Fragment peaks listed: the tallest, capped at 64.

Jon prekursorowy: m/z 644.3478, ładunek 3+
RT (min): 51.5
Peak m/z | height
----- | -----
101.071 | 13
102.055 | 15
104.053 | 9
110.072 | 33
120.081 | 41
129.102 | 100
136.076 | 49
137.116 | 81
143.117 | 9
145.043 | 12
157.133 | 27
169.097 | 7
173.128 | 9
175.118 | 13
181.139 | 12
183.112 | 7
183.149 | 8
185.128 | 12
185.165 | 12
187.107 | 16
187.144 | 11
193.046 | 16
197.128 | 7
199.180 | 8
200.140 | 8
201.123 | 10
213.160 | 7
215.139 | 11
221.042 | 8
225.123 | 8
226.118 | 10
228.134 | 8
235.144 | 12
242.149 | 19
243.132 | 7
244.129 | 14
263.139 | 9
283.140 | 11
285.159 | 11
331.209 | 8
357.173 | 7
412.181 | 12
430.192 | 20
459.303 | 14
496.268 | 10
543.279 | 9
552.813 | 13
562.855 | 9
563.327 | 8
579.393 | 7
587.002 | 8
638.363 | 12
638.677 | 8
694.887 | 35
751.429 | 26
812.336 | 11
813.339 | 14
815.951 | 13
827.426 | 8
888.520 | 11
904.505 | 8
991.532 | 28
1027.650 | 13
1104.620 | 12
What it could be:
1. GDKEIGNIISDAMKKVGR, probability 99%
Molecular formula: C81H143N25O27S; Theoretical neutral mass: 1930.0306 Da; Explained intensity: 29%
Interpreted peaks:
y1 +R: 175.12
y3 +VG: 331.21
y4 +K: 459.30
y8: 904.51
y9 +S: 991.53
y9++: 496.27
y10 +I: 1104.62
y10++: 552.81
y13++ +GNI: 694.89
y14++ +I: 751.43
y15++ +E: 815.95
y16+++ +K: 587.00
b4: 430.19
b5 +I: 543.28
b8 +GNI: 827.43
b3-H2O: 283.14
b4-H2O: 412.18
b5-H2O++: 263.14
parent-NH3+++: 638.68
Imm-E: 102.06
Imm-M: 104.05

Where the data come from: The analysed material came from Homo sapiens. The sample: material: cell lysate; method: SILAC, Q Exactive; silac pair: MCF-10A vs MCF-7. Ion dissociation was performed by HCD.